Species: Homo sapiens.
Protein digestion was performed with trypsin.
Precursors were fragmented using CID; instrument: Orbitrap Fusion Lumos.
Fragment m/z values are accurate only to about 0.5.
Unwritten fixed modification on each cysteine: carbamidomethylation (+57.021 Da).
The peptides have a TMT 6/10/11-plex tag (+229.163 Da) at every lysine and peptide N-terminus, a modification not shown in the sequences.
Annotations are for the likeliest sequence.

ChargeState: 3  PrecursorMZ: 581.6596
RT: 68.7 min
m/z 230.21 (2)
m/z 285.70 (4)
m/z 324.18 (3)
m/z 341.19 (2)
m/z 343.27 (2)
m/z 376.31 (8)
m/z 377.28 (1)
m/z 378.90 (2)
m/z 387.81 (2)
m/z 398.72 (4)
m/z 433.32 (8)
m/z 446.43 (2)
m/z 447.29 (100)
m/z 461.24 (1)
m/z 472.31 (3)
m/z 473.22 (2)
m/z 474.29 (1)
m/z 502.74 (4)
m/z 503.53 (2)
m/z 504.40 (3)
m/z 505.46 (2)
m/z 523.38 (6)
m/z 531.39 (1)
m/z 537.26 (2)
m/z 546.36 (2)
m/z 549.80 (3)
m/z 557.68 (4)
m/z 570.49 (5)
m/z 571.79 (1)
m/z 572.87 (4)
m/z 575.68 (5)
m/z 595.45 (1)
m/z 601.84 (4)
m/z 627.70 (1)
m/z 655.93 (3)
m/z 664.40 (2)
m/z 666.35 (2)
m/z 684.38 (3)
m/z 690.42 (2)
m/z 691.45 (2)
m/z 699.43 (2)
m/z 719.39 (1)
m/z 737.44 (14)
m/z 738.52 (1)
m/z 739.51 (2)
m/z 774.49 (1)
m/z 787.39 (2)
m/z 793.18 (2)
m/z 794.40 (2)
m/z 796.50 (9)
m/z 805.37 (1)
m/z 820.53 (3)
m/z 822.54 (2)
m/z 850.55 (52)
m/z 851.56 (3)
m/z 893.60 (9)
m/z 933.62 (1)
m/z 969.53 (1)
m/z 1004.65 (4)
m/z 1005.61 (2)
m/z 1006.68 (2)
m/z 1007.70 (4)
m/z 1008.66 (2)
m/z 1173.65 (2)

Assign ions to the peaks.
y1 +K 376.31, y2 +G 433.32, y3 +H 570.49, y3++ 285.70, y5 +PE 796.50, y5++ 398.72, y6 +P 893.60, y6++ 447.29, b3 +SWY 666.35, b4 +A 737.44, b5 +I 850.55, b8 +PPE 1173.65, b9++ +H 655.93, b10++ +G 684.38, y1 13C 377.28, b4 13C 738.52, b5 13C 851.56

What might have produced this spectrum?
SWYAIPPEHGK
Confidence: 0.99
Other candidates: none close

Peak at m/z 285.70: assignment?
m/z 285.70: y3++, the last 3 residues (HGK), charge 2+.

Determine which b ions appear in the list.
b3, b4, b5, b8, b9 and b10.

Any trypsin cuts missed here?
No site was missed.